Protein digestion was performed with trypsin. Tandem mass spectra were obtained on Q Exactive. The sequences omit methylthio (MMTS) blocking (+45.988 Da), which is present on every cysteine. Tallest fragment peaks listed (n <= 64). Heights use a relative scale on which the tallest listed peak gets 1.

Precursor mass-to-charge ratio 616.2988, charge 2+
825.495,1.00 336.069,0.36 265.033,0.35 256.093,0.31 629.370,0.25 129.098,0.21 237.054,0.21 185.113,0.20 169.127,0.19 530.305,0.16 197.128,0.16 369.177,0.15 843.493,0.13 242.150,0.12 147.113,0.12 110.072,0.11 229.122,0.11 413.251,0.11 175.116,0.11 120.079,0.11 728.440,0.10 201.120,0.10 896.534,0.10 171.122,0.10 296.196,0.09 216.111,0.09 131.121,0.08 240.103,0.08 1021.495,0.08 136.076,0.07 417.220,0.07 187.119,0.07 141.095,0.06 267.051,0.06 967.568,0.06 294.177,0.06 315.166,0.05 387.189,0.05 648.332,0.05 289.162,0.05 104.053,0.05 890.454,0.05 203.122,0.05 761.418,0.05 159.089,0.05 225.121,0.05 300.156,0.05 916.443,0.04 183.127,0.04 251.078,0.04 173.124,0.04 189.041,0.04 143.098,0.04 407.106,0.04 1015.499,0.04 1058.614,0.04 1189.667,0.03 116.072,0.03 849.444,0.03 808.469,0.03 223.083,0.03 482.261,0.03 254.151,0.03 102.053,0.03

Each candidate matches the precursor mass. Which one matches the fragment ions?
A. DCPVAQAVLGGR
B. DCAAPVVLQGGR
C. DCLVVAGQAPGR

(B)

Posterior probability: 99%
Annotated peaks: y1 175.116 | y3 289.162 | y4 417.220 | y5 530.305 | y6 629.370 | y7 728.440 | y8 825.495 | y8 2+ 413.251 | y9 896.534 | y10 967.568 | b2 265.033 | b3 336.069 | b4 407.106 | y8-NH3 808.469 | int. PV 197.128 | int. LQ 242.150 | int. PVV 296.196